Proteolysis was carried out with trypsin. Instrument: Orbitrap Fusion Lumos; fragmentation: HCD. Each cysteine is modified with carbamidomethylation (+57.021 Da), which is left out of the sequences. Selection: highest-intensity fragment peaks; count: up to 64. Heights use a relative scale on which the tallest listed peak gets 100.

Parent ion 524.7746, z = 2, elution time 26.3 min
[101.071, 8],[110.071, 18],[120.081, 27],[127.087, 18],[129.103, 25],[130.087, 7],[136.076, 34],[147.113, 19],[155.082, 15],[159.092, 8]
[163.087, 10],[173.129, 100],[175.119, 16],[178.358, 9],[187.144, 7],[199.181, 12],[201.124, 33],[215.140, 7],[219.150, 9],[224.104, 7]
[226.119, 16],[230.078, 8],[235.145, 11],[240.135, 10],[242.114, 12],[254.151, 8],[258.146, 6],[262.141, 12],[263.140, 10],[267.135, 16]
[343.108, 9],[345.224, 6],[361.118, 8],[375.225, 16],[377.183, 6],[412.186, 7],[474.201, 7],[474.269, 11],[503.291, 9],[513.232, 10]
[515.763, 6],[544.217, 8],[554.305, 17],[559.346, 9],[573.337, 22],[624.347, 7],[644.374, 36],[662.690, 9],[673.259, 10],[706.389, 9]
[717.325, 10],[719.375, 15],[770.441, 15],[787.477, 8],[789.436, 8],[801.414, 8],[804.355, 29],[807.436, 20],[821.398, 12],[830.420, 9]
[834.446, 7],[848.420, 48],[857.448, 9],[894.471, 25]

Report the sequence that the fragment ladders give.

Precursor m/z 524.7746 at 2+ works out to 1047.535 Da neutral mass.

With water plus a proton (19.018) as the starting point, the y ladder from the C-terminus reads:
y1 175.119: +156.101 = R
y3 345.224: +170.105 = perhaps A + V, or G + L/I (order unknown)
y4 474.269: +129.045 = E
y5 573.337: +99.068 = V
y6 644.374: +71.037 = A
y7 807.436: +163.062 = Y
y8 894.471: +87.035 = S
Going from the last y ion to the whole peptide (MH+): 154.07 = perhaps G + P (order unknown)

The b-ion series, read from the N-terminus, with a start of 1.007 (one proton):
b2 155.082: +154.075 = perhaps G + P (order unknown)
b3 242.114: +87.032 = S

These steps get as far as [154.075 Da]SYAVE[170.105 Da]R, leaving the gaps open.

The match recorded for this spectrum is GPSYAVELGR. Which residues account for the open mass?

154.075 = GP (calculated 154.074)
170.105 = LG (calculated 170.106)
The peptide's calculated mass is 1047.535 Da.

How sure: very strong
Peak annotations: 644.374 [y6], 136.076 [imm. Y], 894.471 [y8], 573.337 [y5], 807.436 [y7], 127.087 [a2], 175.119 [y1], 155.082 [b2], 242.114 [b3], 474.269 [y4], 224.104 [b3-H2O], 345.224 [y3]